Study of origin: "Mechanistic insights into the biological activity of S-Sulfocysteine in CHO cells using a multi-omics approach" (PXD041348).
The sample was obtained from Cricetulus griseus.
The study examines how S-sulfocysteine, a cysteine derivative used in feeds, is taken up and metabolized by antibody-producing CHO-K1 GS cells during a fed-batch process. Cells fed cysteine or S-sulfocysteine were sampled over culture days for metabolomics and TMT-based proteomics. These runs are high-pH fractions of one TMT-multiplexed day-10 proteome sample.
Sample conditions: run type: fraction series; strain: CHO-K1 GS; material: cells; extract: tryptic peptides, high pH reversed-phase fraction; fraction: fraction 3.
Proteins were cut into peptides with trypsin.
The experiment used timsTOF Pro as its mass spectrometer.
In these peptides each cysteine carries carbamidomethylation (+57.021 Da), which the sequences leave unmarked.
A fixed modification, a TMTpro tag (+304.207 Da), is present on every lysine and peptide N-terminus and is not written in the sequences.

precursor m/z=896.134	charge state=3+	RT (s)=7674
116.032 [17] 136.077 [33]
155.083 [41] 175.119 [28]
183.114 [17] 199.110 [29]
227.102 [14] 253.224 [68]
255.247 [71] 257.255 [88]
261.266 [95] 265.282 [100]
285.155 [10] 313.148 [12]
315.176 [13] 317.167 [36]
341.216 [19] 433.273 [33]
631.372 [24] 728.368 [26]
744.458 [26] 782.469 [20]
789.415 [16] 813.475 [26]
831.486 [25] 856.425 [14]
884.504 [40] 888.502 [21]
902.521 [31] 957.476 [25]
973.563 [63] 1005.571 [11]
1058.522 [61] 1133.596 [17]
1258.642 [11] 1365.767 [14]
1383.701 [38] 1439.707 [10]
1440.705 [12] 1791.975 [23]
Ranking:
  QPTLSAACLGPEVTTQYGGLYR	99%
Chemical formula: C112[13C]7H189N29[15N]2O37S
Taxon: Cricetulus griseus
Neutral mass: 2685.380 Da
Order not shown by the fragments: P2-T3, P11-V13, Y17-Y21
Assigned peaks:
y1+ 175.119
y6+ 728.368
y7+ 856.425
y8+ 957.476
y9+ 1058.522
y12+ 1383.701
y13+ 1440.705
b1+ 433.273
b3+ 631.372
b4+ 744.458
b5+ 831.486
b6+ 902.521
b7+ 973.563
b8+ 1133.596
b5-H2O+ 813.475
b6-H2O+ 884.504
int(GP) 155.083
int(PE) 227.102
immonium Y 136.077